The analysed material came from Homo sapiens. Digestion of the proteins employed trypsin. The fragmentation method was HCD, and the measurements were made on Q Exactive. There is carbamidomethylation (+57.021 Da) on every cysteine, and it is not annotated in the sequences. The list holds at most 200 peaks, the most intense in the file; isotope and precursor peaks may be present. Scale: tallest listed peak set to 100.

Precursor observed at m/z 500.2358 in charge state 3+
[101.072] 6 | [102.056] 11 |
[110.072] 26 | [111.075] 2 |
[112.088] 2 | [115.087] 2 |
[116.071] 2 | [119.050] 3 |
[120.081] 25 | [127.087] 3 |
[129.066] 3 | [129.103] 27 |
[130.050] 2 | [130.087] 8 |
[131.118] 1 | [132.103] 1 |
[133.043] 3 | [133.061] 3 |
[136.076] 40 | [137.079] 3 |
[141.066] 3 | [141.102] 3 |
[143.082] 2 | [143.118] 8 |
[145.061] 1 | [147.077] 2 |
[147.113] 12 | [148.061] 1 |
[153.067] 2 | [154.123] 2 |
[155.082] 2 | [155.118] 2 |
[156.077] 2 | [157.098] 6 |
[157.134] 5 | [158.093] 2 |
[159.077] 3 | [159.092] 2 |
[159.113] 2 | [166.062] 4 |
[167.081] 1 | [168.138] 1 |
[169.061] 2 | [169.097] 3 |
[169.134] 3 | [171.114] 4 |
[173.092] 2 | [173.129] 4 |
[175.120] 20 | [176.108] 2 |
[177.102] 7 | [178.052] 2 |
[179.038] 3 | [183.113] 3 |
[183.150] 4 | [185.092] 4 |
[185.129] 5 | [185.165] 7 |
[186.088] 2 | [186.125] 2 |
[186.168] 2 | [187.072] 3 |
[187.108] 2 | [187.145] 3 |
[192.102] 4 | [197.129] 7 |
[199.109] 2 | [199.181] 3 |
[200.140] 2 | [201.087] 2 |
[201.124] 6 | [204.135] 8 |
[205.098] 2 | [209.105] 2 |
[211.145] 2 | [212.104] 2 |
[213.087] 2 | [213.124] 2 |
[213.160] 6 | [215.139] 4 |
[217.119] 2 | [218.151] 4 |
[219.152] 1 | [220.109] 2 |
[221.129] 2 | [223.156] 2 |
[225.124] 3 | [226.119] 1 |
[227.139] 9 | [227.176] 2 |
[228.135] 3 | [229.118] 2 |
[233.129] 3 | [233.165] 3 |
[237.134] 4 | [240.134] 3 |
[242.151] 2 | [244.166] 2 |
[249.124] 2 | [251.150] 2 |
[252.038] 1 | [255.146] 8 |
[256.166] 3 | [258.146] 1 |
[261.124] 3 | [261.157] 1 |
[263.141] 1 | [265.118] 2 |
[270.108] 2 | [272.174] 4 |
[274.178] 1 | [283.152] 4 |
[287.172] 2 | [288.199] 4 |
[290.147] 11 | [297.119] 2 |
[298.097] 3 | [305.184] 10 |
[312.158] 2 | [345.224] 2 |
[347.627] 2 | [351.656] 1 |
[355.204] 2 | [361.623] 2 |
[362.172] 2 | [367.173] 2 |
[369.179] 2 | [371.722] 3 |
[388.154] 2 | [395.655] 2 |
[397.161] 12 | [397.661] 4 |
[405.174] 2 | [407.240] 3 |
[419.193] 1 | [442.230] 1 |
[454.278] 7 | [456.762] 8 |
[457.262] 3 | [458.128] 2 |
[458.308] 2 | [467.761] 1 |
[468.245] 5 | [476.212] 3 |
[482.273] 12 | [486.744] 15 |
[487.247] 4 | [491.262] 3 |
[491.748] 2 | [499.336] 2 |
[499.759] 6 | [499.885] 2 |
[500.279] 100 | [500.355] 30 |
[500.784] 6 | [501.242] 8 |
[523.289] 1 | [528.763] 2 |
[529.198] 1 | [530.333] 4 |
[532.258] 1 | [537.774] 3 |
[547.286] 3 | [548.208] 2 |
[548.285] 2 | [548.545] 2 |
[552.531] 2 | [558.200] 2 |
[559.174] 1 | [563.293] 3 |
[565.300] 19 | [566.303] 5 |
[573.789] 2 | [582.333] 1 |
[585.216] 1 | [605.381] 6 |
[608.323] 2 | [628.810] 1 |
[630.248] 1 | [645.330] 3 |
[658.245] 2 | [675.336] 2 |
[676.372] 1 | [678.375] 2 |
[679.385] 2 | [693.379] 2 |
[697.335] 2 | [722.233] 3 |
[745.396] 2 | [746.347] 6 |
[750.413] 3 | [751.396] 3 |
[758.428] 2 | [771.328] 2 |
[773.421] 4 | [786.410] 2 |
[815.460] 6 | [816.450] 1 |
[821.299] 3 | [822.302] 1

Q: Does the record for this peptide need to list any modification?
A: The answer is no.

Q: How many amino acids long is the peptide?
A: A total of 12 residues.

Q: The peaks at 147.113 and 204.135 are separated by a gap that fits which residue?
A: The separation is 57.022, consistent with glycine (G) at residue mass 57.021.

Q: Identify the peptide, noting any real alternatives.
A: {"YTCHCVLPYTGK": "99%"}

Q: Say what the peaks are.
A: 136.076 -> imm Y, 129.103 -> y1-H2O, 110.072 -> imm H, 565.300 -> y5, 397.161 -> a3, 147.113 -> y1, 305.184 -> y3, 130.087 -> y1-NH3, 204.135 -> y2, 468.245 -> y4, 566.303 -> y5+i, 283.152 -> y5(2+), 821.299 -> b6, 133.043 -> imm C(cam), 537.774 -> y9(2+), 137.079 -> imm Y+i, 547.286 -> y5-H2O, 722.233 -> b5, 528.763 -> y9-H2O(2+), 287.172 -> y3-H2O, 265.118 -> b2, 362.172 -> internal-PYT, 186.125 -> y2-H2O, 678.375 -> y6, 187.108 -> y2-NH3, 361.623 -> b5(2+), 548.285 -> y5-H2O+i, 458.128 -> internal-CHC, 111.075 -> imm H+i, 822.302 -> b6+i, 419.193 -> internal-PYTG, 559.174 -> internal-TCHC